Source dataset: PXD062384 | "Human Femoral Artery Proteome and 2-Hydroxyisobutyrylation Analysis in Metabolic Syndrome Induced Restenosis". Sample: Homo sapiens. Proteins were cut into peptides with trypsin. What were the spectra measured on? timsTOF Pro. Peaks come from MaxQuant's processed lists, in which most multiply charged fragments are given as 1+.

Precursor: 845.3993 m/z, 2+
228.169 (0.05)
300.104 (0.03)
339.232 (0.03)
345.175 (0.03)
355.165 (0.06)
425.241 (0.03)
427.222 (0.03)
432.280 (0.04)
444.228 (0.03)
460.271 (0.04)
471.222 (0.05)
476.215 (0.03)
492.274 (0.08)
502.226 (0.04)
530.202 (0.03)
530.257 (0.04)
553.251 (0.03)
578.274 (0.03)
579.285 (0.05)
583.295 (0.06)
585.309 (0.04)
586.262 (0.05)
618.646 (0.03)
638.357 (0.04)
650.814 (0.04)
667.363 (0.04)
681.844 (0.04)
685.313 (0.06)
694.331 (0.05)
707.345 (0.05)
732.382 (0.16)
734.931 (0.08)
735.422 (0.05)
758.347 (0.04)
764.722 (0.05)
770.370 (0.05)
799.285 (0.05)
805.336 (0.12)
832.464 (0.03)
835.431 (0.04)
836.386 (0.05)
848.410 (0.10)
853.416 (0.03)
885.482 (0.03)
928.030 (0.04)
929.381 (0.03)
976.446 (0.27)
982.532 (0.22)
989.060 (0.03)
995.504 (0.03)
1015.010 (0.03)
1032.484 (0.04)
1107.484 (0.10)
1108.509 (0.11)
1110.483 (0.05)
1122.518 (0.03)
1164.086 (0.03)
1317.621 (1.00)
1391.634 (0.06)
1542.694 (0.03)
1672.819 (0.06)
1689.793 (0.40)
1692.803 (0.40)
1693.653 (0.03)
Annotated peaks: y3 460.271, y7 732.382, y9 976.446, y10 1107.484, y12 1317.621, y14-H2O(2+) 758.347, b4-H2O 355.165, prec-H2O(2+) 836.386, prec 1689.793
Leading candidate: GVSEPLMEN(deam)GSGAWVR (confidence 35%)
Precursor neutral mass: 1688.784 Da